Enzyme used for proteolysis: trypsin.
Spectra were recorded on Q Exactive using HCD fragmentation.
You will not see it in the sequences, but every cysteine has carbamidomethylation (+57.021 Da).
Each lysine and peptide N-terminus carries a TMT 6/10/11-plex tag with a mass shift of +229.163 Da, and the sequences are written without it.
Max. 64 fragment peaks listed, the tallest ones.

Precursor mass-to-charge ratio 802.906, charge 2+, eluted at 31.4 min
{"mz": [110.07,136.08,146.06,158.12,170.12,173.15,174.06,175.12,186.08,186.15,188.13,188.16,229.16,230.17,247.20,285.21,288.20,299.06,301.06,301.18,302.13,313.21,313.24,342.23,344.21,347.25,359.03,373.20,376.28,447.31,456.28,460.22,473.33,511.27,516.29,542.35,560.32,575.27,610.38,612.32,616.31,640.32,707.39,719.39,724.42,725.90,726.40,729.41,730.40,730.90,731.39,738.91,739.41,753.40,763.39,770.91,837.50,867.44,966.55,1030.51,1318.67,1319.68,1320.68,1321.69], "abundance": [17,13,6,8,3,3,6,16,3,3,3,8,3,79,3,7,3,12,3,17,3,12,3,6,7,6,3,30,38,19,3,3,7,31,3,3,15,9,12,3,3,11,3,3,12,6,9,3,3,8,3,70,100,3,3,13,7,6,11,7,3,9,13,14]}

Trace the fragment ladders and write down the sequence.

The neutral mass of the precursor (m/z 802.906, 2+) is 1603.797 Da.

The y-ion series, read from the C-terminus, with a start of 19.018 (water plus a proton):
y1 376.28: +357.26 = K(+229.16)
y2 447.31: +71.03 = A
y3 610.38: +163.07 = Y
y4 724.42: +114.04 = N
y5 837.50: +113.08 = L/I
y6 966.55: +129.05 = E
From the last y ion to the whole peptide (MH+): 638.25 = an open gap

Partial sequence: [638.25 Da]ELNYAK. Any L could be I.

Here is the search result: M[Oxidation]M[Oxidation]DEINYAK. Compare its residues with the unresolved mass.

Gap 638.25 -> [TMT6plex]-M[Oxidation]M[Oxidation]D (638.261)
The peptide's calculated mass is 1603.799 Da.

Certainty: high, 99%
Annotation: 376.28 y(1), 447.31 y(2), 610.38 y(3), 724.42 y(4), 837.50 y(5), 966.55 y(6), 707.39 y(4)-NH3, 575.27 b(3)-CH4SO, 770.91 precursor-CH4SO²⁺, 136.08 immonium Y, 230.17 tag ion